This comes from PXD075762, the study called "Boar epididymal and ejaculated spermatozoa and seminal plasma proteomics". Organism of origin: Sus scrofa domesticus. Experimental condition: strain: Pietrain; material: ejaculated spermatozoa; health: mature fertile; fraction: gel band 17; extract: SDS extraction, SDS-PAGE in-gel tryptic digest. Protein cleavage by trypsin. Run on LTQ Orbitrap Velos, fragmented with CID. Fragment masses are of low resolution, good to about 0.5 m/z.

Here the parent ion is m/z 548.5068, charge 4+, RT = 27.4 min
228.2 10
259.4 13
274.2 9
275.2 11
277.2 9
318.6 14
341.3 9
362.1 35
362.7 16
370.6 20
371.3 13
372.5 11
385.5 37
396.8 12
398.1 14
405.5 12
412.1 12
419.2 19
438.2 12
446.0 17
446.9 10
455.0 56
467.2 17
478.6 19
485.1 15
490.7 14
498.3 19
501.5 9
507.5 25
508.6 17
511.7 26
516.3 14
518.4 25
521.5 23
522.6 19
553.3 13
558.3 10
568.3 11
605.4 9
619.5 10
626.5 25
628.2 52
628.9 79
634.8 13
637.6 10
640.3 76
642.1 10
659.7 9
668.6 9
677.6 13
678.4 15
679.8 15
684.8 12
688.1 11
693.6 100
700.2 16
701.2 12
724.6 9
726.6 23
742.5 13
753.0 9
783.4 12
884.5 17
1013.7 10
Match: LC(+57.02)NTHNPVIEEN(+0.98)SEDKYK (prob. 0.95)
Modifications: carbamidomethylation on C2 and deamidation on N12; Protein: Lymphocyte antigen 6 family member K (LY6K, A0A4X1UTL0); Position in protein: 109-126; Stretches of unproven order: N3-H5, P7-E10, S13-E14, K16-K18
Ion assignments: y17^3 (693.6), y16^3 (640.3), y10^2 or b16^3 (628.2), y6^2 (385.5), y8^2 (507.5), b5 (626.5), y12^2 (726.6), b7^2 or y10^3 (419.2), y7 (884.5), y4 (553.3), y13^2 (783.4), y3 (438.2), b2 (274.2)